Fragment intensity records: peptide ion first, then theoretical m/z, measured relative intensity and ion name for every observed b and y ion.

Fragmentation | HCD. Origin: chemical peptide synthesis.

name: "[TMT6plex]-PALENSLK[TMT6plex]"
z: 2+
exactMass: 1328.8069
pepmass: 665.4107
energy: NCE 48
masses: [327.223, 376.276, 398.260, 489.360, 511.344, 576.392, 640.387, 690.435, 754.430, 819.477, 841.462, 932.561]
heights: [1100, 5200, 10000, 1300, 3101, 1100, 2400, 900, 900, 300, 700, 200]
ion: ["b1", "y1", "b2", "y2", "b3", "y3", "b4", "y4", "b5", "y5", "b6", "y6"]

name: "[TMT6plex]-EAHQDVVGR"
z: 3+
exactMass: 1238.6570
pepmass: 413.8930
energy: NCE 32
masses: [175.119, 232.140, 284.158, 331.209, 348.187, 359.213, 405.701, 430.250, 441.233, 455.235, 545.304, 567.309, 673.363]
heights: [4399, 2100, 2300, 3999, 1899, 4399, 5498, 10000, 1000, 400, 8398, 5801, 5298]
ion: ["y1", "y2", "b3++", "y3", "b4++", "b1", "b5++", "b2", "y8++", "b6++", "y5", "b3", "y6"]

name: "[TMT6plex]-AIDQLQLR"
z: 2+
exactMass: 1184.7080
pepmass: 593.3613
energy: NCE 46
masses: [175.119, 288.203, 301.207, 414.291, 416.262, 529.318, 657.377, 770.461, 772.431, 885.515, 898.520]
heights: [5898, 900, 4900, 2500, 600, 10000, 9399, 1200, 600, 400, 400]
ion: ["y1", "y2", "b1", "b2", "y3", "b3", "b4", "b5", "y6", "y7", "b6"]

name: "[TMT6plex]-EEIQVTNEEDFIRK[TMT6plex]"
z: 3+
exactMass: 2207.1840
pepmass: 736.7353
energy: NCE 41
masses: [266.692, 323.234, 359.213, 376.276, 396.768, 454.282, 488.255, 518.803, 532.377, 583.324, 601.339, 640.346, 645.461, 690.870, 729.398, 740.404, 792.529, 804.433, 828.466, 860.975, 907.556, 916.965, 925.497, 929.514, 1036.599, 1043.557, 1165.641, 1172.600, 1279.684, 1380.732, 1416.669, 1479.800]
heights: [300, 400, 4900, 5898, 8198, 2100, 10000, 1500, 400, 400, 5200, 300, 300, 700, 6401, 400, 1400, 500, 1801, 300, 400, 300, 400, 600, 400, 400, 200, 300, 300, 500, 200, 200]
ion: ["y2++", "y3++", "b1", "y1", "y4++", "y5++", "b2", "y6++", "y2", "y7++", "b3", "y8++", "y3", "y9++", "b4", "y10++", "y4", "y11++", "b5", "y12++", "y5", "b13++", "y13++", "b6", "y6", "b7", "y7", "b8", "y8", "y9", "b10", "y10"]

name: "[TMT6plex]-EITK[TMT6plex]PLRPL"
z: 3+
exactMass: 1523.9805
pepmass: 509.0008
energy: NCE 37
masses: [132.102, 229.155, 359.213, 385.256, 465.805, 472.297, 476.829, 514.331, 527.353, 570.873, 573.345, 583.895, 595.393, 648.924]
heights: [200, 5601, 2100, 300, 10000, 1801, 600, 600, 1200, 3401, 700, 2800, 2200, 1899]
ion: ["y1", "y2", "b1", "y3", "b4++", "b2", "y6++", "b5++", "y7++", "b6++", "b3", "y8++", "y5", "b7++"]

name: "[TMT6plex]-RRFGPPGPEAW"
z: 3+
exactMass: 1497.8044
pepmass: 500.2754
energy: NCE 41
masses: [205.097, 271.690, 276.134, 373.735, 386.271, 422.261, 470.788, 499.298, 542.372, 547.825, 612.346, 647.865, 746.462, 997.589]
heights: [5298, 200, 1200, 200, 400, 700, 1899, 9502, 200, 2000, 10000, 500, 200, 100]
ion: ["y1", "b2++", "y2", "b4++", "b1", "b5++", "b6++", "b7++", "b2", "b8++", "b9++", "b10++", "b4", "b7"]

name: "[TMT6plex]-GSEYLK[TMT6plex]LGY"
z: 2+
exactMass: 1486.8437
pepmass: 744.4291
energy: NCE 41
masses: [287.192, 374.224, 503.266, 568.839, 625.381, 653.892, 666.330, 709.445, 779.414, 822.529, 985.592, 1201.667]
heights: [1801, 1899, 9199, 2700, 500, 300, 10000, 2800, 5801, 1400, 1100, 500]
ion: ["b1", "b2", "b3", "b6++", "b7++", "b8++", "b4", "y4", "b5", "y5", "y6", "y8"]

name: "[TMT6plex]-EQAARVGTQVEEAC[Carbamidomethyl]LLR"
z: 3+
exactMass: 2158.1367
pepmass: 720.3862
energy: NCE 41
masses: [175.119, 288.203, 359.213, 393.227, 487.271, 558.308, 585.825, 629.346, 632.355, 635.359, 699.881, 761.397, 764.402, 799.920, 879.936, 890.440, 900.973, 989.508, 1117.567, 1275.636, 1374.705]
heights: [10000, 1200, 4199, 1600, 2500, 3000, 2800, 1899, 3201, 1600, 4099, 2900, 6802, 4099, 2000, 2800, 1700, 1600, 1500, 1500, 1500]
ion: ["y1", "y2", "b1", "b5++", "b2", "b3", "b9++", "b4", "y5", "b10++", "b11++", "y6", "b12++", "b13++", "b14++", "y7", "y16++", "y8", "y9", "y11", "y12"]

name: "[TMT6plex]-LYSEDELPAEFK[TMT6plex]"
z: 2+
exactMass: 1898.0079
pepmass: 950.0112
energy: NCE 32
masses: [343.254, 376.276, 506.318, 523.344, 593.350, 652.387, 722.392, 723.424, 820.477, 837.419, 933.561, 966.462, 1062.603, 1079.546, 1176.599, 1177.630, 1247.636, 1306.673, 1376.678, 1393.705, 1523.747, 1556.768]
heights: [4900, 3201, 2800, 4099, 1100, 1400, 1400, 900, 10000, 4600, 1700, 5000, 2000, 4700, 200, 900, 400, 400, 900, 1000, 300, 1000]
ion: ["b1", "y1", "b2", "y2", "b3", "y3", "b4", "y4", "y5", "b5", "y6", "b6", "y7", "b7", "b8", "y8", "b9", "y9", "b10", "y10", "b11", "y11"]

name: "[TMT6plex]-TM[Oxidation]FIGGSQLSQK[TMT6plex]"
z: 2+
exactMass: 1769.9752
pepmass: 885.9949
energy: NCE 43
masses: [331.218, 376.276, 478.253, 504.334, 517.296, 591.366, 625.322, 704.450, 738.406, 795.427, 832.509, 919.541, 939.481, 976.562, 1033.584, 1146.668, 1293.736]
heights: [10000, 8501, 2100, 3899, 400, 5801, 1000, 2100, 200, 100, 900, 500, 200, 1200, 1500, 400, 200]
ion: ["b1", "y1", "b2", "y2", "y8++", "y3", "b3", "y4", "b4", "b5", "y5", "y6", "b7", "y7", "y8", "y9", "y10"]

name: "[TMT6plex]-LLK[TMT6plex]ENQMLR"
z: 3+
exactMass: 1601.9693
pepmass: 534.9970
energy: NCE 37
masses: [175.119, 288.203, 343.254, 407.302, 419.243, 456.338, 471.823, 528.845, 547.302, 574.326, 592.874, 630.868, 658.394, 661.345, 714.936, 790.388]
heights: [8335, 555, 2778, 2222, 555, 1111, 3333, 5000, 555, 555, 10000, 2778, 4443, 2222, 3889, 1111]
ion: ["y1", "y2", "b1", "b3++", "y3", "b2", "b4++", "b5++", "y4", "y7++", "b6++", "y8++", "b7++", "y5", "b8++", "y6"]

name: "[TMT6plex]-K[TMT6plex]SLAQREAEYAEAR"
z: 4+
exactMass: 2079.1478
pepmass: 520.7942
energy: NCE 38
masses: [175.119, 246.156, 294.218, 305.153, 337.734, 375.199, 381.585, 394.276, 424.599, 429.794, 446.236, 448.278, 491.293, 493.824, 545.647, 569.326, 609.299, 612.340, 636.019, 647.313, 703.855, 736.435, 738.342, 747.371, 809.379, 817.967, 853.486, 918.007, 938.421]
heights: [3000, 10000, 700, 100, 700, 600, 800, 1200, 400, 1899, 1200, 200, 2000, 900, 1200, 1500, 1200, 2400, 400, 200, 100, 500, 400, 300, 400, 500, 400, 200, 300]
ion: ["y1", "y2", "b1++", "y5++", "b2++", "y3", "b6+++", "b3++", "b7+++", "b4++", "y4", "b8+++", "b9+++", "b5++", "b10+++", "b11+++", "y5", "b12+++", "b13+++", "y11++", "y12++", "b9++", "y6", "y13++", "y7", "b10++", "b11++", "b12++", "y8"]

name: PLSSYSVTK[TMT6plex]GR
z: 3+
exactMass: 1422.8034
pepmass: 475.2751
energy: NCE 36
masses: [175.119, 211.144, 232.140, 298.176, 345.727, 395.261, 438.777, 520.309, 563.825, 607.341, 663.883, 690.446, 789.514, 876.546, 1126.642, 1213.674]
heights: [1200, 1000, 200, 300, 200, 200, 800, 1100, 1700, 10000, 5098, 300, 200, 600, 100, 100]
ion: ["y1", "b2", "y2", "b3", "y4++", "y5++", "y6++", "y7++", "y8++", "y9++", "y10++", "y4", "y5", "y6", "y8", "y9"]

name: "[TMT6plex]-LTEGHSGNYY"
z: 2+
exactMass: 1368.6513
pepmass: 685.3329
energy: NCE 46
masses: [182.081, 343.254, 345.145, 384.216, 427.732, 444.302, 456.243, 573.345, 630.366, 767.425]
heights: [200, 2000, 100, 1000, 500, 1700, 300, 4399, 10000, 300]
ion: ["y1", "b1", "y2", "b5++", "b6++", "b2", "b7++", "b3", "b4", "b5"]